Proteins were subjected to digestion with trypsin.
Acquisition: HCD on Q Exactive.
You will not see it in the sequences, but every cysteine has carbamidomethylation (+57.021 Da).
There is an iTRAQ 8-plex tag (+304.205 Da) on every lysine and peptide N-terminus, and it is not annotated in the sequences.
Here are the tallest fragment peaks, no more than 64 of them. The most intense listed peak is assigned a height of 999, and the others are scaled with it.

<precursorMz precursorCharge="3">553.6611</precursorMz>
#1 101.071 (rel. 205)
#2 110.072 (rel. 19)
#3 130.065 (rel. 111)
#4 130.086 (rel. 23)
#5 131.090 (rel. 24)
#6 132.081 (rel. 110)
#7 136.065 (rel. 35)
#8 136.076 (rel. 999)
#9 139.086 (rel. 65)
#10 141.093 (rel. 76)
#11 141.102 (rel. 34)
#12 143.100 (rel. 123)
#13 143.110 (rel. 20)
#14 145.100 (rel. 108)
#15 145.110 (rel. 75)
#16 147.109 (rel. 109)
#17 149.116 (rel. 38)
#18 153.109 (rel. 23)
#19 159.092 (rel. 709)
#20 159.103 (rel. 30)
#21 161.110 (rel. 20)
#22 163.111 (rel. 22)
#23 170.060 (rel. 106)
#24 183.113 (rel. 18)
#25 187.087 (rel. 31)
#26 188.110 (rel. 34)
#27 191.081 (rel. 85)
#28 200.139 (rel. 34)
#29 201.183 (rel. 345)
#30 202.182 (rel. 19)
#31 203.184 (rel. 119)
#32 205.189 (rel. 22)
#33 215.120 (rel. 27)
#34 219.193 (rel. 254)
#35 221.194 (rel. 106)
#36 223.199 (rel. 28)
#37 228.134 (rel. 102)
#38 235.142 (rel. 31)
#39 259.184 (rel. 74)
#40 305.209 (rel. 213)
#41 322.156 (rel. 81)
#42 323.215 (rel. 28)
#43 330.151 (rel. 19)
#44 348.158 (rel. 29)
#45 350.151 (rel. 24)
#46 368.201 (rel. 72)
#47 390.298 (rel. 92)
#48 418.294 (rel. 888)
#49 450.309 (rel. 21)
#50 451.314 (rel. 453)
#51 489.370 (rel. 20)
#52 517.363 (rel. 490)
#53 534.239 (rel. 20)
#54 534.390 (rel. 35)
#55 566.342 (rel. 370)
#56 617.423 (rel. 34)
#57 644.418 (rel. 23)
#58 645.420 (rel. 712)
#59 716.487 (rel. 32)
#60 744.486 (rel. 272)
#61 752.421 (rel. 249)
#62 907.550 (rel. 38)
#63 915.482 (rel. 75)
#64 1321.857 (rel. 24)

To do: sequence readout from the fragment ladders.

The precursor at m/z 553.6611, charge 3+, has a neutral mass of 1657.961 Da.

y ladder from the C-terminus, baseline water + proton = 19.018:
y1 451.314: +432.296 = K(+304.21)
y2 566.342: +115.028 = D
y3 752.421: +186.079 = W
y4 915.482: +163.061 = Y
How far from the last y ion to MH+? 743.49 = residues not identified by this step

b-ion ladder, read starting at the N-terminus, from a single proton (1.007):
b1 418.294: +417.287 = L/I with the terminal +304.21
b2 517.363: +99.069 = V
b3 645.420: +128.057 = Q
b4 744.486: +99.066 = V
b5 907.550: +163.064 = Y
Last b -> MH+ - H2O (whole peptide): 733.41 = residues not identified by this step

So the match is IVQVYWDK, and its mass works out to 1657.965 Da. Caveat: nothing in these steps tells L from I.

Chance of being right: 0.99
Fragment assignments:
- 101.07: imm Q
- 136.08: imm Y
- 159.09: imm W
- 200.14: internal-VQ-CO
- 228.13: internal-VQ
- 305.21: tag ion
- 368.20: y3-NH3^2
- 390.30: a1
- 418.29: b1
- 451.31: y1
- 489.37: a2
- 517.36: b2
- 566.34: y2
- 617.42: a3
- 645.42: b3
- 744.49: b4
- 752.42: y3
- 907.55: b5
- 915.48: y4